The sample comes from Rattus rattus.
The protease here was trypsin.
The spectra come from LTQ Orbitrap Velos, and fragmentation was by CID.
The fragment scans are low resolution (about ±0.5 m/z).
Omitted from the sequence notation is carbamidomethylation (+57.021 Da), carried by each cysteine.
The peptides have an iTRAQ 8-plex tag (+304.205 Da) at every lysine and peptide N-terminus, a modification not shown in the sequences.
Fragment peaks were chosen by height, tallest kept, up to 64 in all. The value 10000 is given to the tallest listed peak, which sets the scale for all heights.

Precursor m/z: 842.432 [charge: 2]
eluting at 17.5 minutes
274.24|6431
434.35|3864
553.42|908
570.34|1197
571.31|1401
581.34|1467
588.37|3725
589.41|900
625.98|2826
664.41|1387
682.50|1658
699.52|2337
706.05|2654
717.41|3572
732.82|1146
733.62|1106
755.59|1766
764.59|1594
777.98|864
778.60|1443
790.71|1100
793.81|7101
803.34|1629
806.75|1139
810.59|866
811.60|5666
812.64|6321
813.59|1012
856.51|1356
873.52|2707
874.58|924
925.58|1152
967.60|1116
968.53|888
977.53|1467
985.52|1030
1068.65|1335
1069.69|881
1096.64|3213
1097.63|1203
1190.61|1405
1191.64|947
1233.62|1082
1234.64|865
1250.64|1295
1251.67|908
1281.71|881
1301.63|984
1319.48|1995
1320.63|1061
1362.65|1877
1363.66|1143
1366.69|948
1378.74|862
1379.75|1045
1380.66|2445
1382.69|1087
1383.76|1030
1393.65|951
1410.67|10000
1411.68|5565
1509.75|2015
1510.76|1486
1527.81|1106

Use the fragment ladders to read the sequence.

A neutral mass of 1682.849 Da follows from the precursor at m/z 842.432 with charge 2+.

y fragments, read from the C-terminus, starting with one water and one proton (19.018):
y2 274.24: +255.22 = a gap that could be R + V
y(n) 588.37: +314.13 = a gap that could be Q + W
y(n) 717.41: +129.04 = E
y(n) 873.52: +156.11 = R
y(n) 1250.64: +377.12 = residues not identified by this step
Remainder from the last y ion to MH+: 433.22 = E with the terminal +304.21

b fragments, read from the N-terminus, starting with one proton (1.007):
b1 434.35: +433.34 = E with the terminal +304.21
b2 581.34: +146.99 = F
b3 682.50: +101.16 = T
b4 811.60: +129.10 = E
b5 967.60: +156.00 = R
b6 1096.64: +129.04 = E
b8 1281.71: +185.07 = a gap that could be A + N, or G + Q
b9 1410.67: +128.96 = E
b10 1509.75: +99.08 = V
Spacing between the final b ion and MH+ minus water: 156.10 = R

These singly charged ions give only part of the sequence: EFTERE{185.07}EVR.

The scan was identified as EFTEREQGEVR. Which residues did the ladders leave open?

185.07 Da is QG, whose residues add up to 185.080.
Peptide mass: 1682.853 Da (calculated).

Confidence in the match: firm
Fragment annotation: [(274.24, "y2"), (434.35, "b1"), (553.42, "a2"), (570.34, "y5-H2O"), (571.31, "y5-NH3"), (581.34, "b2"), (588.37, "y5"), (589.41, "y5 isotope"), (625.98, "y10^2+"), (664.41, "b3-H2O"), (682.50, "b3"), (706.05, "b9^2+"), (717.41, "y6"), (755.59, "b10^2+"), (811.60, "b4"), (856.51, "y7-NH3"), (873.52, "y7"), (874.58, "y7 isotope"), (967.60, "b5"), (985.52, "y8-NH3"), (1068.65, "a6"), (1096.64, "b6"), (1097.63, "b6 isotope"), (1233.62, "y10-NH3"), (1234.64, "y10-NH3 isotope"), (1250.64, "y10"), (1251.67, "y10 isotope"), (1281.71, "b8"), (1393.65, "b9-NH3"), (1410.67, "b9"), (1411.68, "b9 isotope"), (1509.75, "b10"), (1510.76, "b10 isotope")]